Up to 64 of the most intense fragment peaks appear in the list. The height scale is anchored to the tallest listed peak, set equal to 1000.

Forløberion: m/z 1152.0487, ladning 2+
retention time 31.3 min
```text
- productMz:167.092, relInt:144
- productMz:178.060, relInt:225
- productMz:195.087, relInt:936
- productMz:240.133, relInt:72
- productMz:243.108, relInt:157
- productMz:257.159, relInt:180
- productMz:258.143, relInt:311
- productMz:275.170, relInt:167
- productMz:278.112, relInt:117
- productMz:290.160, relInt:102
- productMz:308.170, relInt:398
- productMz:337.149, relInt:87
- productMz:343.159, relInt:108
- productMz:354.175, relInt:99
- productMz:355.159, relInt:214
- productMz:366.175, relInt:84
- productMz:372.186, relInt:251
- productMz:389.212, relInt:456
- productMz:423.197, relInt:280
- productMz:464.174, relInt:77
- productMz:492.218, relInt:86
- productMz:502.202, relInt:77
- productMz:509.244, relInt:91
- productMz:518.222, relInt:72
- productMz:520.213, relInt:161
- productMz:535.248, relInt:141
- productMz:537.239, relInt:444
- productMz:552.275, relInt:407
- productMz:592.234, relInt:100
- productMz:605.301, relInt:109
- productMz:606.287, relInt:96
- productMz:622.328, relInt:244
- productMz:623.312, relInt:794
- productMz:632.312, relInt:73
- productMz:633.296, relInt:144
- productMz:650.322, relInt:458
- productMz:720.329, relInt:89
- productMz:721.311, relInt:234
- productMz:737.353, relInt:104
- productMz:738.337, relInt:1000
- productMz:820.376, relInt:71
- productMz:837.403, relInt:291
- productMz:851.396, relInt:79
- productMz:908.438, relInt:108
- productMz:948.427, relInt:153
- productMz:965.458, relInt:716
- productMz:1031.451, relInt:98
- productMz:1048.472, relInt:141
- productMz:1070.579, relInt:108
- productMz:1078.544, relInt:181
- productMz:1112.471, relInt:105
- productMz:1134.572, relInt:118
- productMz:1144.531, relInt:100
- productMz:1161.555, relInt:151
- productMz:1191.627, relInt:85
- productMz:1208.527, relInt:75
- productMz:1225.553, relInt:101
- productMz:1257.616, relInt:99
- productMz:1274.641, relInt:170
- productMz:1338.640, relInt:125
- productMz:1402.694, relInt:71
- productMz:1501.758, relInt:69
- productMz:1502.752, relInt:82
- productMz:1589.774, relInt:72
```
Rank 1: GHLDNISNNM(+15.99)LIGAVN(+0.98)AYNQK - 99%
Modifications: oxidation on M10 and deamidation on N16; Molecular formula: C97H155N29O34S; Calculated monoisotopic mass: 2302.1012 Da; Precursor error: -8.0 ppm; Bond coverage: 17 of 20; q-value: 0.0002; Protein match: Aconitate hydratase A (Fjoh_1952, A5FII8); Position in protein: 593-613; Organism: Flavobacterium johnsoniae; Neutral mass: 2302.083 Da
Peak annotations: 167.092 is a2 | 195.087 is b2 | 243.108 is internal NQ | 257.159 is y2-H2O | 258.143 is y2-NH3 | 275.170 is y2 | 278.112 is internal YN | 290.160 is b3-H2O | 308.170 is b3 | 343.159 is internal LDN | 366.175 is internal HLD | 372.186 is y3-NH3 | 389.212 is y3 | 423.197 is b4 | 464.174 is internal N(+0.98)AYN | 509.244 is a5 | 520.213 is b5-NH3 | 535.248 is y4-NH3 | 537.239 is b5 | 552.275 is y4 | 606.287 is y5-NH3 | 622.328 is a6 | 623.312 is y5 | 632.312 is b6-H2O | 633.296 is b6-NH3 | 650.322 is b6 | 720.329 is b7-NH3 | 721.311 is y6-NH3 | 737.353 is b7 | 738.337 is y6 | 820.376 is y7-NH3 | 837.403 is y7 | 851.396 is b8 | 908.438 is y8 | 965.458 is y9 | 1048.472 is b10-CH4SO | 1078.544 is y10 | 1112.471 is b10 | 1161.555 is b11-CH4SO | 1191.627 is y11 | 1208.527 is b11-NH3 | 1225.553 is b11 | 1274.641 is b12-CH4SO | 1338.640 is b12 | 1402.694 is b14-CH4SO | 1501.758 is b15-CH4SO | 1502.752 is y14-CH4SO | 1589.774 is y15-CH4SO

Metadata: Source species: Flavobacterium johnsoniae UW101. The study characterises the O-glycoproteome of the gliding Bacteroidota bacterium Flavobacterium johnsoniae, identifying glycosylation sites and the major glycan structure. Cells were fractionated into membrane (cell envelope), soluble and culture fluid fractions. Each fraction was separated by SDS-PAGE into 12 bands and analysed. Experimental condition: strain: UW101; material: soluble fraction; extract: SDS-PAGE gel bands, trypsin digest. The digest was prepared with trypsin. Spectrometer: Orbitrap Fusion Lumos.